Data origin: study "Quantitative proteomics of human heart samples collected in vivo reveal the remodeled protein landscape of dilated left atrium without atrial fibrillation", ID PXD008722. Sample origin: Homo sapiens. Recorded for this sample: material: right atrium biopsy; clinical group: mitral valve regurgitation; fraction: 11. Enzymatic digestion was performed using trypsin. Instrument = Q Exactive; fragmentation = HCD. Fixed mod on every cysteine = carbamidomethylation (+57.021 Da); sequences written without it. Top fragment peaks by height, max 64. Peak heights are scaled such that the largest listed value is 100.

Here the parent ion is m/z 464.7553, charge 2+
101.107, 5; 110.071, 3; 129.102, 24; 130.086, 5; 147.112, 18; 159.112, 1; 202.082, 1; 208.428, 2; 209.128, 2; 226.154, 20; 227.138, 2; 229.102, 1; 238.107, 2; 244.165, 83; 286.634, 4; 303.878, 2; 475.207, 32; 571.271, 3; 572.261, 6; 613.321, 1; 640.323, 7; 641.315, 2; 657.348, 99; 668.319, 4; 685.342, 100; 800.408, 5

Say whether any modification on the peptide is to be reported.
No, nothing to report.

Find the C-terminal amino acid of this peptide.
Lysine (K)

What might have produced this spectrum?
RCTGPLPK
Est. probability: 99%

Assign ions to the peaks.
immonium K (101.107) | y1-H2O (129.102) | y1-NH3 (130.086) | y1 (147.112) | y2-H2O (226.154) | y2-NH3 (227.138) | b4-H2O++ (229.102) | b4++ (238.107) | y2 (244.165) | b5++ (286.634) | b4 (475.207) | b5 (572.261) | a6 (657.348) | b6-NH3 (668.319) | b6 (685.342)